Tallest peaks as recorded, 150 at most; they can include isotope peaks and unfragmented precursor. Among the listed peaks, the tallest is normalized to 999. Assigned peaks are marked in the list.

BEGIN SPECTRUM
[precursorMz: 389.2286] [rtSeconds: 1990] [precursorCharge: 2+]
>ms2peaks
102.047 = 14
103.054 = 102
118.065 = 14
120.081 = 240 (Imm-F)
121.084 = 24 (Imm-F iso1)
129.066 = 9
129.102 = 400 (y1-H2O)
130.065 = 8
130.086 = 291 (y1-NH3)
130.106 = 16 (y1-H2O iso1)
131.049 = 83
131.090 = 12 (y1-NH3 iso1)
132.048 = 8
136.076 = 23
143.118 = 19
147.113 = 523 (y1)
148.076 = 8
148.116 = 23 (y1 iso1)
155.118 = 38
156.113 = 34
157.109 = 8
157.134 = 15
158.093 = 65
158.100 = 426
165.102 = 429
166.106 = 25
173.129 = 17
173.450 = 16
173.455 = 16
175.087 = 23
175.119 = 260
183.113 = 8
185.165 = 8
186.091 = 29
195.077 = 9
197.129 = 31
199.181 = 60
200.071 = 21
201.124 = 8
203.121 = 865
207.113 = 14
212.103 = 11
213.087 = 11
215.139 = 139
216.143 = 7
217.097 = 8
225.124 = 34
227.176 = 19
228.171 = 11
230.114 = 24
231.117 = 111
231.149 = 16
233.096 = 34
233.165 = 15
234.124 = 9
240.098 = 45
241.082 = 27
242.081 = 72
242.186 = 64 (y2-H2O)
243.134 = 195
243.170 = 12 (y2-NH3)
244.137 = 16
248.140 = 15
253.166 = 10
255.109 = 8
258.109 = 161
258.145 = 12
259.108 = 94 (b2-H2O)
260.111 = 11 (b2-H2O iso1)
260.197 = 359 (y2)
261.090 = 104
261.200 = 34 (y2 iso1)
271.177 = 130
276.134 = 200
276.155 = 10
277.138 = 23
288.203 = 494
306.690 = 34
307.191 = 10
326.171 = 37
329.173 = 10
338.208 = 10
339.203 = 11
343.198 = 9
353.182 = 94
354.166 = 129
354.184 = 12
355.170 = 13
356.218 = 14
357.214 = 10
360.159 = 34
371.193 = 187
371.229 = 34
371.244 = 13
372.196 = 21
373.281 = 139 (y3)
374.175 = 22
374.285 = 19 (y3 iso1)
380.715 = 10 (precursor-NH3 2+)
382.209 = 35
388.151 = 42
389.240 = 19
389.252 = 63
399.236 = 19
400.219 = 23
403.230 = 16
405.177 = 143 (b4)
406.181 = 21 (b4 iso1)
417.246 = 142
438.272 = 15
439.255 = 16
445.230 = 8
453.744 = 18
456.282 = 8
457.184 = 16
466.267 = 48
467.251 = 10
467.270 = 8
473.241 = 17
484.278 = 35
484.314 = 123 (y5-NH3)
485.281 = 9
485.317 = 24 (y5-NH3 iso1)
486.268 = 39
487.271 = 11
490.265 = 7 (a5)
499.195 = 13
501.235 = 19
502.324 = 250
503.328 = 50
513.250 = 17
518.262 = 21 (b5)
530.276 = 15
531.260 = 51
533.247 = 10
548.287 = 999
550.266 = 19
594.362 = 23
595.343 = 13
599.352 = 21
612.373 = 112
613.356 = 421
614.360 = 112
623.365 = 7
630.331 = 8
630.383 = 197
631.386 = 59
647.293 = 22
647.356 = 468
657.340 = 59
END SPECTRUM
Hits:
  EFAGIIK | weak, 40%
  GAEFILK | very weak, 20%

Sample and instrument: Species in the dataset: Sulfurospirillum multivorans and Sulfurospirillum cavolei NBRC 109482. Recorded for this sample: material: cells; extract: crude extract, short SDS gel cleanup. The protein sample was treated with trypsin for digestion. Tandem mass spectra were obtained on Orbitrap Fusion by means of HCD fragmentation.